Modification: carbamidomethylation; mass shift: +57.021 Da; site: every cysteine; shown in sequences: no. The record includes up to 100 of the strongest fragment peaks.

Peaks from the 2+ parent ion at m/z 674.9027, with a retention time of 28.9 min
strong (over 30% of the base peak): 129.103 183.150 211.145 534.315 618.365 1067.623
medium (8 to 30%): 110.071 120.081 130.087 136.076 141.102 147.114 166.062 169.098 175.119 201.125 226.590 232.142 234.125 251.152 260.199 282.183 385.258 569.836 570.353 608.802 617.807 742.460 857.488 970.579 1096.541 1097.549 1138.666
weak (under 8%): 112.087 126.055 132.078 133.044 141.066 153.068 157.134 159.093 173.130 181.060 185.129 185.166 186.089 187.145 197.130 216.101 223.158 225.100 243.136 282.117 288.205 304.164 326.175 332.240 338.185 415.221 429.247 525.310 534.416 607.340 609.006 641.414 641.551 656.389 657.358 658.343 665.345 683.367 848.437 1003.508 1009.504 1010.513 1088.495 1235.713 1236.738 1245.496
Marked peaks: {"534.315": "y10++", "1067.623": "y10", "618.365": "y12++", "211.145": "b2", "183.150": "a2", "1138.666": "y11", "175.119": "y1", "169.098": "int. PA", "857.488": "y8", "282.183": "b3", "742.460": "y7", "141.102": "int. PA-CO", "569.836": "y11++", "970.579": "y9", "385.258": "y3", "641.414": "y6", "525.310": "y10-H2O++", "326.175": "int. PLD", "429.247": "y8++", "1235.713": "y12", "607.340": "b6", "288.205": "y2", "112.087": "imm. R-NH3"}
Sequence: IPAPLDTAGKPLR [99%]
Mods: none; Calculated monoisotopic mass: 1347.7874 Da; Error: +2.5 ppm; Explained intensity: 51%; Cleavages seen: 10 of 12; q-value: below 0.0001; Taxon: Arabidopsis thaliana; Order taken from the database: A8-K10

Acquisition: Species sampled: Arabidopsis thaliana. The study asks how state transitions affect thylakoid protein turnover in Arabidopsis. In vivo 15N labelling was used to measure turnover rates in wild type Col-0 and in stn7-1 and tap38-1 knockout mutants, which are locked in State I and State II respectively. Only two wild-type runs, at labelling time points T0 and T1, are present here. Sample conditions: strain: Col-0; genotype: wild type; treatment: 15N metabolic labelling. The enzyme used for digestion was trypsin. MS/MS on Orbitrap Exploris 240, fragmentation by HCD.